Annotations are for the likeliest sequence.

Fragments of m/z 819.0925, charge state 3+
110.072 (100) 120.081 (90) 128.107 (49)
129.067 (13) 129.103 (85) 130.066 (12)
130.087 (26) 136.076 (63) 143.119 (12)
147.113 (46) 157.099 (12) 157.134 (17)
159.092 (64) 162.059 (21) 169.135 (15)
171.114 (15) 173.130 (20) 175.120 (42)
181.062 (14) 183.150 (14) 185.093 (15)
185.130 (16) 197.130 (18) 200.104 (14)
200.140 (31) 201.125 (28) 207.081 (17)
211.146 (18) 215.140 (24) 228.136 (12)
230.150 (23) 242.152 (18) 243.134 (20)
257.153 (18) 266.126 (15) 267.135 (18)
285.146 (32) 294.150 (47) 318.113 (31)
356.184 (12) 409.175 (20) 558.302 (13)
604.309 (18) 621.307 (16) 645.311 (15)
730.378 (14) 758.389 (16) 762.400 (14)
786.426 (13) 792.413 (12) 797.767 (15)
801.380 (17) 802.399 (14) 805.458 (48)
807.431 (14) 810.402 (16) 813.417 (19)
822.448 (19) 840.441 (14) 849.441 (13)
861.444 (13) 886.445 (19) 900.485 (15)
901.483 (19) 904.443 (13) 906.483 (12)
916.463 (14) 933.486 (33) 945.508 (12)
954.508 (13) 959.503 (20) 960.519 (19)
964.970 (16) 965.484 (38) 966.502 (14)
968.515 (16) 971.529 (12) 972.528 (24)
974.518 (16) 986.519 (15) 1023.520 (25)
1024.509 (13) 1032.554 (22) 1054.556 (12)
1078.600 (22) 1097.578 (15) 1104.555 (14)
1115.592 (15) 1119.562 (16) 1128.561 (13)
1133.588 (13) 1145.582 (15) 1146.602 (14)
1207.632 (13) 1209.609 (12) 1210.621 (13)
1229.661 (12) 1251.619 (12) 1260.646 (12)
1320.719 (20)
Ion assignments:
| m/z | ion |
|---|---|
| 110.07 | imm H |
| 129.10 | y1-H2O |
| 159.09 | imm W |
| 128.11 | a1 |
| 294.15 | y2 |
| 147.11 | y1 |
| 933.49 | b8 |
| 285.15 | b2 |
| 130.09 | y1-NH3 |
| 1023.52 | y8 |
| 230.15 | y2-CH4SO |
| 1032.55 | b9 |
| 409.18 | y3 |
| 813.42 | precursor-NH3^3 |
| 822.45 | y7-CH4SO |
| 886.45 | y7 |
| 257.15 | a2 |
| 267.14 | b2-H2O |
| 974.52 | b16^2 |
| 758.39 | y6 |
| 621.31 | b5 |
| 645.31 | y5 |
| 797.77 | precursor-CH4SO^3 |
| 1115.59 | b10-H2O |
| 986.52 | y16^2 |
| 840.44 | b14-H2O^2 |
| 916.46 | b8-NH3 |
| 802.40 | b7-H2O |
| 558.30 | b10-H2O^2 |
| 1210.62 | y9+i |
| 1133.59 | b10 |
| 849.44 | b14^2 |
| 356.18 | b3 |
| 1209.61 | y9 |
| 1229.66 | b11-NH3 |
Interpretation: (+42.01)-LEAQHQALVTLWHQLHVDM(+15.99)K
Est. probability: 0.85
Mass error: +3.2 ppm
Backbone bonds with an ion: 16 of 19
Neutral mass: 2454.256 Da
Order not fixed by the main ion series: L1-E2, Q6-L8

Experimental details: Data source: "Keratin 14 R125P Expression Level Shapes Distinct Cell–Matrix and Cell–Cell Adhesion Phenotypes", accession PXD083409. The analysed material came from Homo sapiens. Conditions of this sample: material: integrin adhesion complexes from keratinocytes; time: 72 h culture; extract: DTBP-crosslinked integrin adhesion complex isolation, in-gel trypsin digestion. Digestion protease: trypsin. Data were collected on Q Exactive HF.